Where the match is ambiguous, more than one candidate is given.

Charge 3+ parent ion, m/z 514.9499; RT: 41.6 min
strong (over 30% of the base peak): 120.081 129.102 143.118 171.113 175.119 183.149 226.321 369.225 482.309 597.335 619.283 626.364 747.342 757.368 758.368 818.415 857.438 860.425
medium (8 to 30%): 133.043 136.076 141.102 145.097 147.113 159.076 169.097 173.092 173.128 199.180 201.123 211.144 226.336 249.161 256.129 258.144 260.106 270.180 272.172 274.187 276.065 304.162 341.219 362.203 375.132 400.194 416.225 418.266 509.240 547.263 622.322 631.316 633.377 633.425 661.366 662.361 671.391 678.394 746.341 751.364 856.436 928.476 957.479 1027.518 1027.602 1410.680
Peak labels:
m/z 175.12: y(1) +R
m/z 272.17: y(2) +P
m/z 416.23: y(4) +SG
m/z 626.36: y(6) +PI
m/z 818.42: b(8)
ID: RPPTPGPDVPISGPR (90%)
Mods: none; Monoisotopic mass: 1541.8314 Da; Precursor mass error: -2.3 ppm; Bond coverage: 5 of 14; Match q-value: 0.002; From protein: Proline rich 36 (Prr36, D3ZUH5); Protein positions: 810-824; Neutral mass: 1541.828 Da

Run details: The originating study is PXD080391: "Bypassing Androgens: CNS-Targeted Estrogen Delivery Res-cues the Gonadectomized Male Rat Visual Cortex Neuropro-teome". Origin (species): Rattus norvegicus. Experimental condition: strain: Brown Norway; material: visual cortex. Enzymatic digestion was performed using trypsin. Acquired on Orbitrap Exploris 480.